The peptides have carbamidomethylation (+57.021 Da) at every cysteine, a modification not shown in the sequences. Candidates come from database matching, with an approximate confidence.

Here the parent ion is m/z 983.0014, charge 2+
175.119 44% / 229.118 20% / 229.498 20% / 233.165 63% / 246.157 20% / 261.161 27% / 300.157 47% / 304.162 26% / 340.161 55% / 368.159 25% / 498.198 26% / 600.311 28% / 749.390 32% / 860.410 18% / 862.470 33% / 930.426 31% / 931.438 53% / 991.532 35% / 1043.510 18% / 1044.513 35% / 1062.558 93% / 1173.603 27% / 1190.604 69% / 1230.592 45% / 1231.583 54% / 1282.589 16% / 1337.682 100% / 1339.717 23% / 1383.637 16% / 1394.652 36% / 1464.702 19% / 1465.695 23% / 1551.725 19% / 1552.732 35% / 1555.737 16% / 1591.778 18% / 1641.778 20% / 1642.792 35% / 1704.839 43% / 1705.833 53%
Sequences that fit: not identified

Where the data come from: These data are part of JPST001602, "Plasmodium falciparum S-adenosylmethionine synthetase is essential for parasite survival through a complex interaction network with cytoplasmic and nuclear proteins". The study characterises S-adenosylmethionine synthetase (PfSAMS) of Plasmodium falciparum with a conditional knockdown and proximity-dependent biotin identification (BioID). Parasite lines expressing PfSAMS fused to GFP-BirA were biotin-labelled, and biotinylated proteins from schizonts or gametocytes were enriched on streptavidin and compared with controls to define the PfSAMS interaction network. Sample conditions: organism: Plasmodium falciparum; strain: NF54; extract: streptavidin pull-down of biotinylated proteins; method: nanoLC-MS/MS Orbitrap Exploris 480 DDA positive mode. Digestion was done with trypsin. Precursor fragmentation: HCD.